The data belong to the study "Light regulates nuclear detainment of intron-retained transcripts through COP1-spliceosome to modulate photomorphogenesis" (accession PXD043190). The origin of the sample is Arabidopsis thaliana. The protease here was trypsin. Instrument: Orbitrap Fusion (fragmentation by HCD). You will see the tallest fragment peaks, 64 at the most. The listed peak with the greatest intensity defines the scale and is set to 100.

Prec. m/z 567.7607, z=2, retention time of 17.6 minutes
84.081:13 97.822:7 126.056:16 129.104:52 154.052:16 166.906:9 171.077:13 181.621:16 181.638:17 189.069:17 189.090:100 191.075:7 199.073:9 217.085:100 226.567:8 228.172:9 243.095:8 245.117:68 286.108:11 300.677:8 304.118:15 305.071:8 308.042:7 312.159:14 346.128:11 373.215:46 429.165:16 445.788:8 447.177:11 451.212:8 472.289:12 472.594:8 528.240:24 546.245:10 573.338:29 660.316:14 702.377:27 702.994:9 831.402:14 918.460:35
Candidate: SESEETVKPE, probability 99%
Monoisotopic mass: 1133.5088 Da | Precursor error: -1.7 ppm | Matched intensity: 61% | Backbone bonds with an ion: 7 of 9 | Specificity: one end was not made by the enzyme | Order taken from the database: S1-E2, P9-E10
Peaks accounted for: {"y_2": 245.12, "y_3": 373.22, "y_4": 472.29, "y_5": 573.34, "y_6": 702.38, "y_8": 918.46, "b_2": 217.09, "b_3": 304.12, "y_8-NH3++": 451.21, "b_2-H2O": 199.07, "b_3-H2O": 286.11, "a_2": 189.09, "int(VK)": 228.17, "int(ESE)": 346.13, "int(SEET)": 447.18, "immonium K-NH3": 84.08}